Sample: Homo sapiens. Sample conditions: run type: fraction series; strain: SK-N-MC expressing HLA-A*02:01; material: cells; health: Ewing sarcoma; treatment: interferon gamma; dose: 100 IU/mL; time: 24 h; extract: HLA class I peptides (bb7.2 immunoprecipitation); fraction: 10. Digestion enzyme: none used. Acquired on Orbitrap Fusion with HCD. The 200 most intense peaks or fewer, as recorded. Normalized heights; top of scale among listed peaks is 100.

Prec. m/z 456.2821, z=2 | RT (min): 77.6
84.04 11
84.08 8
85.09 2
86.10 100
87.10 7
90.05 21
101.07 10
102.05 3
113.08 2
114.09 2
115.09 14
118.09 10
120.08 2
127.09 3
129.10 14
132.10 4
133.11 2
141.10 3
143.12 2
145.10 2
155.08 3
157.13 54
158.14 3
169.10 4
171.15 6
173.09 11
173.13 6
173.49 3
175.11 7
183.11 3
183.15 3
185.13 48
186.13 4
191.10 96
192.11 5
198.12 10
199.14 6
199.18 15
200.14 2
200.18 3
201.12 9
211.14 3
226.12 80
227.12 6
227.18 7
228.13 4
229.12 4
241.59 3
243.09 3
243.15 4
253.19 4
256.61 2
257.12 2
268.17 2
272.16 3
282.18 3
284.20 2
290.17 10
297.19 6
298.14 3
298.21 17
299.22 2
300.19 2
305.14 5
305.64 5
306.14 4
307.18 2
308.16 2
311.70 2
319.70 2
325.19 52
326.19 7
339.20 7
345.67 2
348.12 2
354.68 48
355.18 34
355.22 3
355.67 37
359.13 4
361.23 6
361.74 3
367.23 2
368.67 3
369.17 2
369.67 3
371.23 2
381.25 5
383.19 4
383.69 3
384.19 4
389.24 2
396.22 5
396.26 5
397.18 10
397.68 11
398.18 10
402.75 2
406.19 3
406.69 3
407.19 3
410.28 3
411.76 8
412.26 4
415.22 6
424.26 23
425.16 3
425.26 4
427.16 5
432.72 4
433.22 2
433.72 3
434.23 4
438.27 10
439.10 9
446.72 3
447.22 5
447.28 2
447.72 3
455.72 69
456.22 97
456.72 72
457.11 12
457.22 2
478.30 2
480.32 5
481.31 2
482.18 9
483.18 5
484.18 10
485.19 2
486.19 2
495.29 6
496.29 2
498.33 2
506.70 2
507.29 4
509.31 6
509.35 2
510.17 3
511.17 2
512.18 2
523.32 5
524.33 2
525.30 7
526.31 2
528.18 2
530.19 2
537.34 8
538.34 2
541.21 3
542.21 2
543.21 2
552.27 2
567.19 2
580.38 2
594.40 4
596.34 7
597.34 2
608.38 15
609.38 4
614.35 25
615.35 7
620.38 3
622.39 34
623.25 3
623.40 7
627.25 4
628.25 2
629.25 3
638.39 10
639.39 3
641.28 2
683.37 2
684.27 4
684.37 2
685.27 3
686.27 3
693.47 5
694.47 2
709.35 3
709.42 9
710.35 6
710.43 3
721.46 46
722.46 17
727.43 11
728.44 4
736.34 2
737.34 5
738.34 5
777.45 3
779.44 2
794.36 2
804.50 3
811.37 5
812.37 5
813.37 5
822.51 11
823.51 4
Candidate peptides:
1) AILPQVVTA, 99%
Explained intensity: 51% | Bond coverage: 6 of 8 | Protein: DNA polymerase subunit gamma-1 (POLG, P54098) | Protein positions: 839-847 | Protein's organism: Homo sapiens | Observed mass: 910.550 Da
Assigned peaks:
  84.04 imm(Q-NH3)
  86.10 imm(L/I)
  87.10 imm(L/I) iso1
  90.05 y1
  101.07 imm(Q)
  157.13 a2
  158.14 a2 iso1
  171.15 int VV-CO
  173.09 y2-H2O
  173.13 int VT-CO
  183.11 int VT-H2O
  183.15 int LP-CO
  185.13 b2
  186.13 b2 iso1
  191.10 y2
  192.11 y2 iso1
  198.12 int PQ-CO
  199.14 int VV
  199.18 int IL-CO
  200.14 int QV-CO
  200.18 int IL-CO iso1
  201.12 int VT
  211.14 int LP
  226.12 int PQ
  227.12 int PQ iso1
  227.18 int IL
  228.13 int QV
  272.16 y3-H2O
  282.18 int VVT-H2O
  290.17 y3
  298.21 b3
  299.22 b3 iso1
  300.19 int VVT
  325.19 int PQV
  326.19 int PQV iso1
  339.20 int LPQ
  371.23 y4-H2O
  389.24 y4
  424.26 int PQVV
  425.26 int PQVV iso1
  438.27 int LPQV
  447.28 prec-H2O++
  523.32 b5
  524.33 b5 iso1
  525.30 int PQVVT
  526.31 int PQVVT iso1
  594.40 a6
  596.34 y6-H2O
  614.35 y6
  615.35 y6 iso1
  622.39 b6
  623.40 b6 iso1
  693.47 a7
  694.47 a7 iso1
  709.42 y7-H2O
  710.43 y7-H2O iso1
  721.46 b7
  722.46 b7 iso1
  727.43 y7
  728.44 y7 iso1
  804.50 b8-H2O
  822.51 b8
  823.51 b8 iso1